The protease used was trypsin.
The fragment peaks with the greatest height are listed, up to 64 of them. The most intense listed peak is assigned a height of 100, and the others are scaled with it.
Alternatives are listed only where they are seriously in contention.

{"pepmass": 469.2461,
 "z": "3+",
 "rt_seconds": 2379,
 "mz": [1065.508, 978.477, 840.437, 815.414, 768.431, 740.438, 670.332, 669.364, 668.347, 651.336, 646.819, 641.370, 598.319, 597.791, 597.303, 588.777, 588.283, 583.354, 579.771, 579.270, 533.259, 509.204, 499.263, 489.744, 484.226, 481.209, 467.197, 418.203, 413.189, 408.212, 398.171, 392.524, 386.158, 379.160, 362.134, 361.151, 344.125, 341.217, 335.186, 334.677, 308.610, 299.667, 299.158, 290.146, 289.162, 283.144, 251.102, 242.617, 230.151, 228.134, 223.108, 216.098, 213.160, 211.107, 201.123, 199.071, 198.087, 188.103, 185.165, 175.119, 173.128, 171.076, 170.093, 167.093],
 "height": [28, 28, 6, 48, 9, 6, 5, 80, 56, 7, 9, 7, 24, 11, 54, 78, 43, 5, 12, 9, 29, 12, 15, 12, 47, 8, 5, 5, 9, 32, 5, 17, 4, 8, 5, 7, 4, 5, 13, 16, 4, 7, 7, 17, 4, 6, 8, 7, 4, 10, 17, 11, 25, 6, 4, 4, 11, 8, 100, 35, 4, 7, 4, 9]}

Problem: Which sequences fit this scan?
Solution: LVQSYFALH(cam)DR 90%

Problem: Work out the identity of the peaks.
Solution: y1 at 175.12, y2 at 290.15, y3 at 484.23, y3++ at 242.62, y4++ at 299.16, y5 at 668.35, y5++ at 334.68, y6 at 815.41, y6++ at 408.21, y7 at 978.48, y7++ at 489.74, y8 at 1065.51, y8++ at 533.26, y10++ at 646.82, b2 at 213.16, b3 at 341.22, y3-NH3 at 467.20, y9-H2O++ at 588.28, y9-NH3++ at 588.78, a2 at 185.17, internal QS-CO at 188.10, internal QS-H2O at 198.09, internal QS at 216.10, internal SY-CO at 223.11, internal VQ at 228.13, internal SY at 251.10, internal QSY-H2O at 361.15, internal QSY at 379.16, internal SYF at 398.17